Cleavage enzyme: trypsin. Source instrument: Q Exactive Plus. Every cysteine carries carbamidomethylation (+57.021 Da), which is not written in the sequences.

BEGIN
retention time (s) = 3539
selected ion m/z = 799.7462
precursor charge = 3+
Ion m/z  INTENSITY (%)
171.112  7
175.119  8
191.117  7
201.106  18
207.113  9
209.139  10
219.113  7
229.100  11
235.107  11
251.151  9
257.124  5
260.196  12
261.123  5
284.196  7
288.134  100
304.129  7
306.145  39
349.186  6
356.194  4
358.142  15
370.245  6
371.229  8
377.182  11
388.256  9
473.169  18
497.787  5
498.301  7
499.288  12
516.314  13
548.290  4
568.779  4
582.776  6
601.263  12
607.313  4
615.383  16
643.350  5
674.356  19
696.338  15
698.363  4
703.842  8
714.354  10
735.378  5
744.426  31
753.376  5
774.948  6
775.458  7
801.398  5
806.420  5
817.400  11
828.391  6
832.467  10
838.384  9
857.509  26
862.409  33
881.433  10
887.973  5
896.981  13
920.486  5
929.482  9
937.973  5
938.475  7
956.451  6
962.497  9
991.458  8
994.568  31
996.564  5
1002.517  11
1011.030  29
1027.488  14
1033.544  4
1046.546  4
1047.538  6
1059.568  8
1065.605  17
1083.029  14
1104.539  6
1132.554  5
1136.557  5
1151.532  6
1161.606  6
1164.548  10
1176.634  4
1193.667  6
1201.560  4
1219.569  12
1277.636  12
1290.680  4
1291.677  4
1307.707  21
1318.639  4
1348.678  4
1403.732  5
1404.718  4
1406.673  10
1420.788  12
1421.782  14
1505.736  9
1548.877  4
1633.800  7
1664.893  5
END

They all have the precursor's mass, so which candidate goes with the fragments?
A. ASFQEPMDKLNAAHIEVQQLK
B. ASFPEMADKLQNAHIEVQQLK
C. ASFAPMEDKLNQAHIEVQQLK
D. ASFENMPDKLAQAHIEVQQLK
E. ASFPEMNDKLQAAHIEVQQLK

ASFAPMEDKLNQAHIEVQQLK, listed as C. Matches among the b and y ions: 11 for A, 16 for B, 21 for C, 12 for D and 11 for E.

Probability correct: 0.99
Assignments:
mz,ion
191.117,int(FA-28)
201.106,int(PM-28)
207.113,int(SF-28)
219.113,int(FA)
229.100,int(PM)
235.107,int(SF)
251.151,int(HI)
257.124,int(QQ)
260.196,y2
288.134,b3-18
306.145,b3
349.186,a4
356.194,int(LNQ)
358.142,int(PME)
370.245,y3-18
371.229,y3-17
377.182,b4
388.256,y3
473.169,int(PMED)
497.787,y8(2+)
498.301,y4-18
499.288,y4-17
516.314,y4
601.263,int(PMEDK)
615.383,y5
714.354,int(PMEDKL)
744.426,y6
774.948,y13(2+)
832.467,y14(2+)
857.509,y7
887.973,y15-18(2+)
896.981,y15(2+)
962.497,y16(2+)
994.568,y8
1002.517,y17-17(2+)
1011.030,y17(2+)
1046.546,y18(2+)
1065.605,y9
1176.634,y10-17
1193.667,y10
1290.680,y11-17
1291.677,y11-17 13C
1307.707,y11
1420.788,y12
1421.782,y12 13C
1548.877,y13